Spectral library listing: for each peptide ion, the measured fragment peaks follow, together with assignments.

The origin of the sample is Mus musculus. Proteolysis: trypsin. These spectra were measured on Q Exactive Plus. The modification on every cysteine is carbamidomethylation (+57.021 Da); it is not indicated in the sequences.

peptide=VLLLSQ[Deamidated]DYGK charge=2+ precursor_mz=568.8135
[84.045,0.05]
[84.081,0.15] = immonium K-NH3
[86.097,1.00] = immonium L/I
[102.055,0.04]
[110.072,0.34]
[120.081,0.17]
[129.102,0.19] = y1-H2O
[130.086,0.04] = y1-NH3
[136.075,0.07] = immonium Y
[147.113,0.16] = y1
[175.119,0.17]
[183.112,0.05]
[185.164,0.60] = a2
[199.180,0.18] = LL-CO internal
[204.134,0.06] = y2
[213.159,0.47] = b2
[227.174,0.06] = LL internal
[246.126,0.33]
[274.121,0.15]
[367.196,0.19] = y3
[482.222,0.07] = y4
[698.296,0.26] = y6
[749.409,0.07]
[811.377,0.20] = y7
[862.498,0.15]
[924.464,0.27] = y8
[925.456,0.15]
Reliability: high